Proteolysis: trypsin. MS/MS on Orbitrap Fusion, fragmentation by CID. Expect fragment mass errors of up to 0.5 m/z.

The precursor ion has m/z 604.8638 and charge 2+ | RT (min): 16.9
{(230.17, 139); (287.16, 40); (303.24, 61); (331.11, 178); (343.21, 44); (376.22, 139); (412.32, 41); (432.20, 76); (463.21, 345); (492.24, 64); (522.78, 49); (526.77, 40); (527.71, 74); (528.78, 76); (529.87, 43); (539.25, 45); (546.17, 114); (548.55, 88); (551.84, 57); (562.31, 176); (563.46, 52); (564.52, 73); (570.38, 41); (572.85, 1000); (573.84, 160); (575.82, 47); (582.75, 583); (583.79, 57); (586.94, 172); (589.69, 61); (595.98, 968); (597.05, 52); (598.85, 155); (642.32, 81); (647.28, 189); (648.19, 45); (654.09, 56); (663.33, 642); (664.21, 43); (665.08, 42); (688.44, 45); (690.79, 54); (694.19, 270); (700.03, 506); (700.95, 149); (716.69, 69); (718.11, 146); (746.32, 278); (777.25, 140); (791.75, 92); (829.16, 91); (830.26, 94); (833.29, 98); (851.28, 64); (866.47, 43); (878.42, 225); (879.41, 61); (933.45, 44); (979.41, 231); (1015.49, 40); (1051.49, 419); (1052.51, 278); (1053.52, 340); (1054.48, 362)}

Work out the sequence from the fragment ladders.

The precursor m/z of 604.8638 at charge 2+ translates to a neutral mass of 1207.713 Da.

y ladder from the C-terminus, baseline water + proton = 19.018:
y1 376.22: +357.20 = K(+229.16)
y2 463.21: +86.99 = S
y3 562.31: +99.10 = V
y4 663.33: +101.02 = T
y5 777.25: +113.92 = N
y6 878.42: +101.17 = T
Last y ion to MH+: 330.30 = T with the terminal +229.16

For the b series, read from the N-terminus and start from a proton (1.007):
b1 331.11: +330.10 = T with the terminal +229.16
b2 432.20: +101.09 = T
b3 546.17: +113.97 = N
b4 647.28: +101.11 = T
b5 746.32: +99.04 = V
b6 833.29: +86.97 = S
MH+ less water exceeds the last b ion by 357.42, corresponding to K(+229.16)

The matching peptide is [TMT6plex]-TTNTVSK[TMT6plex]; 1207.718 Da is its calculated mass.

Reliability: almost certain
Matched peaks:
- a1, 303.24
- b1, 331.11
- y1, 376.22
- b2, 432.20
- y2, 463.21
- b3, 546.17
- y3, 562.31
- y3 isotope, 563.46
- p-H2O(2+), 595.98
- b4, 647.28
- b4 isotope, 648.19
- y4, 663.33
- y4 isotope, 664.21
- b5, 746.32
- y5, 777.25
- b6, 833.29
- y6, 878.42
- y6 isotope, 879.41